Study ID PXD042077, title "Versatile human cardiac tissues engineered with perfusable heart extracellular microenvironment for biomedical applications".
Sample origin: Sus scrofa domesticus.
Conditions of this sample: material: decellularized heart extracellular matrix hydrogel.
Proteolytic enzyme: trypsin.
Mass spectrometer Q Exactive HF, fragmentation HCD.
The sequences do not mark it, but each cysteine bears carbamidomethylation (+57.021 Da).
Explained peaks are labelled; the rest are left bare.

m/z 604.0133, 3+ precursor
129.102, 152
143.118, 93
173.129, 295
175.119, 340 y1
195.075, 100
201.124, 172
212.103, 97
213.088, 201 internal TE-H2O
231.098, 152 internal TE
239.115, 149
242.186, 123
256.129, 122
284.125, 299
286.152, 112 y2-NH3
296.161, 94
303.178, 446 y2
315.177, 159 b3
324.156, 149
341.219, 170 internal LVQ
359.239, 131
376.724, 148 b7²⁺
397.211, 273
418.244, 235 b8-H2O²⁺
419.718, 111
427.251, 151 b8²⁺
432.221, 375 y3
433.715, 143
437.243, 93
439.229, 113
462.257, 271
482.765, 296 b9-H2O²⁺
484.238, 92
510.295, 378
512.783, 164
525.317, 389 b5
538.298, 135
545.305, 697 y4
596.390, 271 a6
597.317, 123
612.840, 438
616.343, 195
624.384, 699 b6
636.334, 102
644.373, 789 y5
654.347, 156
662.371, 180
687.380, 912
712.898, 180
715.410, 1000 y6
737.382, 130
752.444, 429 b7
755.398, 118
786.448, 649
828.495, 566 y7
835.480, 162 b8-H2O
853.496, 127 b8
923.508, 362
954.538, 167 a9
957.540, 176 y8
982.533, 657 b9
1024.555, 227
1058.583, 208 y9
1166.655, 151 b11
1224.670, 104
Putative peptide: SARPLVQTELAVLEQR, 99%
Modifications: none
Chemical formula: C78H136N24O25
Error: +4.0 ppm
Explained intensity: 55%
Bond coverage: 12 of 15
Order not fixed by the main ion series: S1-R3, P4-L5